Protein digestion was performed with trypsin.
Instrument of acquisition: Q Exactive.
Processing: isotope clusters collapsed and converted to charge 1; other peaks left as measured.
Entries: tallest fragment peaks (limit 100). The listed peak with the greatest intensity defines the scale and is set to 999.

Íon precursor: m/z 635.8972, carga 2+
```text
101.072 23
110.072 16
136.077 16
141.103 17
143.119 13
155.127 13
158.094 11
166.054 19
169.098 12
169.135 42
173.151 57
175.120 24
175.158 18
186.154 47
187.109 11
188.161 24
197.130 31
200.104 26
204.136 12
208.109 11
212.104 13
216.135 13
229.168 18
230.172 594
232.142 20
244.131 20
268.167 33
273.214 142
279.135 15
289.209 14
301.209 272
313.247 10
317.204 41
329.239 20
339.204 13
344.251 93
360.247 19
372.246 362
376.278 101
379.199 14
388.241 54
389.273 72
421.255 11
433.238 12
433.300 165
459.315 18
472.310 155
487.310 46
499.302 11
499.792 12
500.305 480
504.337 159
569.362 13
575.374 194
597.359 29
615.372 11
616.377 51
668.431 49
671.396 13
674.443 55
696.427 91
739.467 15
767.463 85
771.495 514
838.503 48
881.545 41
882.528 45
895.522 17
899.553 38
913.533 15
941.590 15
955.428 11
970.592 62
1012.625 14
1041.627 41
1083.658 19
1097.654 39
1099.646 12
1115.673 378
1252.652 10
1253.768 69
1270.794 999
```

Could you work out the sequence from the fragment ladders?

Precursor record: m/z 635.8972 | charge 2+ | neutral mass 1269.780 Da.

y-ion series, C-terminus onward, starting at 19.018 (water plus a proton):
y1 376.278: +357.260 = K(+229.16)
y2 433.300: +57.022 = G
y3 504.337: +71.037 = A
y4 575.374: +71.037 = A
y5 674.443: +99.069 = V
y6 771.495: +97.052 = P
y7 899.553: +128.058 = Q
y8 970.592: +71.039 = A
From the last y ion to the intact peptide (MH+): 300.20 = A with the terminal +229.16

b ladder as read from the N-terminus, with a proton (1.007) as the base:
b1 301.209: +300.202 = A with the terminal +229.16
b2 372.246: +71.037 = A
b3 500.305: +128.059 = Q
b4 597.359: +97.054 = P
b5 696.427: +99.068 = V
b6 767.463: +71.036 = A
b7 838.503: +71.040 = A
b8 895.522: +57.019 = G
(MH+ - H2O) less the final b ion: 357.25 = K(+229.16)

The peptide assignment is [TMT6plex]-AAQPVAAGK[TMT6plex], for which the calculated mass is 1269.781 Da.

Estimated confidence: 99%
Peaks accounted for:
Imm-Q	101.072
internal-PV-CO	169.135
internal-PV	197.130
internal-AQ	200.104
tag ion	230.172
internal-PVA	268.167
a1	273.214
b1	301.209
internal-PVAA	339.204
a2	344.251
b2	372.246
y1	376.278
y2	433.300
a3	472.310
y3-NH3	487.310
b3	500.305
y3	504.337
a4	569.362
y4	575.374
b4	597.359
a5	668.431
y5	674.443
b5	696.427
a6	739.467
b6	767.463
y6	771.495
b7	838.503
y7-NH3	882.528
b8	895.522
y7	899.553
y8	970.592
parent	1270.794